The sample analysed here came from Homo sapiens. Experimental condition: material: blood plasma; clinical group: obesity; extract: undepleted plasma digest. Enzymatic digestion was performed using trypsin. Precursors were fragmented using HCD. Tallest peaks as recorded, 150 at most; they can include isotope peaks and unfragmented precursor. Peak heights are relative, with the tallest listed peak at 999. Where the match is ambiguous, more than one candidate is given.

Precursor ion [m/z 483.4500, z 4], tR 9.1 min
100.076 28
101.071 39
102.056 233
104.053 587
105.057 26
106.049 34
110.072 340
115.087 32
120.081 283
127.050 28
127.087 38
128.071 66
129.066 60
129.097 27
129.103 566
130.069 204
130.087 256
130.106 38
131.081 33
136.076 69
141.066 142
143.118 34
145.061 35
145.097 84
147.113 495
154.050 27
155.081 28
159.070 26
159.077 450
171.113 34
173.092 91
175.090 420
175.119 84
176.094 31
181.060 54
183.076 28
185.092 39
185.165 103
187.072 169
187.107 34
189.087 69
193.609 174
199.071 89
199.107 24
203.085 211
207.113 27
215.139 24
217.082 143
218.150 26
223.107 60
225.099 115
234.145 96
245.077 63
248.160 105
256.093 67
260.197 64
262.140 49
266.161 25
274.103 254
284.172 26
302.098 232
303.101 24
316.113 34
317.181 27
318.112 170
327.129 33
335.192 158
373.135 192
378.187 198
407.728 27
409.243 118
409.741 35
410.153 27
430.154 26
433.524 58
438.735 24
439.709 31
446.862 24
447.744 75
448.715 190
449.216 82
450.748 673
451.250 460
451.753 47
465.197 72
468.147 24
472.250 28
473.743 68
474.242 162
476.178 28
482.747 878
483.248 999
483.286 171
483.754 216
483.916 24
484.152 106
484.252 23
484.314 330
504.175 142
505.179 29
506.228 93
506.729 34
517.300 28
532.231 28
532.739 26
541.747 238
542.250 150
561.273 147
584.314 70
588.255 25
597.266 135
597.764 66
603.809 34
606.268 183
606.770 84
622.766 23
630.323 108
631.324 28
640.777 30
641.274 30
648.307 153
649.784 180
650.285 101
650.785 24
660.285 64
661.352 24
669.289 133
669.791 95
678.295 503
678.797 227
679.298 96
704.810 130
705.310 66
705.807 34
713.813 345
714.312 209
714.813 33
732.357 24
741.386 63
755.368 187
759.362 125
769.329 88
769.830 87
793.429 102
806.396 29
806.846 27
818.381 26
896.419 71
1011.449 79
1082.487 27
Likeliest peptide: (ac)-M(ox)ADEAGSEADHEGTHSTK (confident, 99%)
Modifications: acetylation on the N-terminus and oxidation on M1
Calculated monoisotopic mass: 1929.7647 Da
Precursor error: +3.2 ppm
Share of listed intensity explained: 42%
Cleavages seen: 13 of 17
Measured neutral mass: 1929.771 Da
Order not fixed by the main ion series: M1-E4, G13-T14
Identified fragments: 147.113 y1, 248.160 y2, 335.192 y3, 472.250 y4, 630.323 y6, 759.362 y7, 896.419 y8, 448.715 y8 2+, 1011.449 y9, 506.228 y9 2+, 1082.487 y10, 541.747 y10 2+, 606.268 y11 2+, 649.784 y12 2+, 433.524 y12 3+, 678.295 y13 2+, 713.813 y14 2+, 129.103 y1-H2O, 130.087 y1-NH3, 317.181 y3-H2O, 439.709 y8-H2O 2+, 532.739 y10-H2O 2+, 597.266 y11-H2O 2+, 640.777 y12-H2O 2+, 669.289 y13-H2O 2+, 704.810 y14-H2O 2+, 769.329 y15-H2O 2+, 256.093 int(GSE-H2O), 274.103 int(GSE), 316.113 int(ADE), 373.135 int(DEAG), 102.056 E immonium, 104.053 M immonium, 110.072 H immonium, 105.057 M immonium iso1, 130.106 y1-H2O iso1, 449.216 y8 2+ iso1, 506.729 y9 2+ iso1, 542.250 y10 2+ iso1, 597.764 y11-H2O 2+ iso1, 606.770 y11 2+ iso1, 631.324 y6 iso1, 641.274 y12-H2O 2+ iso1, 650.285 y12 2+ iso1, 650.785 y12 2+ iso2, 669.791 y13-H2O 2+ iso1, 678.797 y13 2+ iso1, 679.298 y13 2+ iso2, 705.310 y14-H2O 2+ iso1, 705.807 y14-H2O 2+ iso2, 714.312 y14 2+ iso1, 714.813 y14 2+ iso2, 769.830 y15-H2O 2+ iso1